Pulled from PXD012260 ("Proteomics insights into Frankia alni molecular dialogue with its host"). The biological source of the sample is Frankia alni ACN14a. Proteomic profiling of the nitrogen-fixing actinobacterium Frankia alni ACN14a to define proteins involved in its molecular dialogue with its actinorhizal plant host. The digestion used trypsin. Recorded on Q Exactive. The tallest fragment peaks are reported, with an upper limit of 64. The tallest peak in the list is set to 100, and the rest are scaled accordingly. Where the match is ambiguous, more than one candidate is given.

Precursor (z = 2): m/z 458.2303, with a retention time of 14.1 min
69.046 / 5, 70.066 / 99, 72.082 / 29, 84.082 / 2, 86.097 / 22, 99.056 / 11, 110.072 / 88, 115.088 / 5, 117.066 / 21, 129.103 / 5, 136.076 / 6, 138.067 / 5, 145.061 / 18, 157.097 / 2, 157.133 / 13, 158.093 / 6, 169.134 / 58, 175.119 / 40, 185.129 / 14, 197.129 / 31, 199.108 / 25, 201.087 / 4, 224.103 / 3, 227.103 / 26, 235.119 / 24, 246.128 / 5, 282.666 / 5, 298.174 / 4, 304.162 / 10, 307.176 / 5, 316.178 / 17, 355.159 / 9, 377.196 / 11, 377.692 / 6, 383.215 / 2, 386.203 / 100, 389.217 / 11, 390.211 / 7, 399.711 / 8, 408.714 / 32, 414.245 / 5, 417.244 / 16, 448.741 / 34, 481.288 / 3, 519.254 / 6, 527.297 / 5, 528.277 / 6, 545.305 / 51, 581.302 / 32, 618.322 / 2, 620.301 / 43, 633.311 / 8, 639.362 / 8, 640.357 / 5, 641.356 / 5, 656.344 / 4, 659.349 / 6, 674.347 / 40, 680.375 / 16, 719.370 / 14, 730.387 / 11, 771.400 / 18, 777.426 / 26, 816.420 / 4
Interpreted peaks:
* 70.066 = P immonium
* 86.097 = L/I immonium
* 117.066 = a2+
* 145.061 = b2+
* 158.093 = y1-NH3+
* 175.119 = y1+
* 199.108 = PE-CO internal
* 224.103 = b3-H2O+
* 227.103 = PE internal
* 304.162 = y2+
* 355.159 = PEQ internal
* 377.196 = y6-H2O++
* 377.692 = y6-NH3++
* 386.203 = y6++
* 417.244 = y3+
* 527.297 = y4-H2O+
* 528.277 = y4-NH3+
* 545.305 = y4+
* 674.347 = y5+
* 771.400 = y6+
Match: GSPEQIER (very strong, 99%)
Mods: none
Formula: C37H62N12O15
Matched intensity: 45%
Cleavages seen: 6 of 7
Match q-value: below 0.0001
Species: Frankia alni
Precursor neutral mass: 914.446 Da
Stretches of unproven order: G1-S2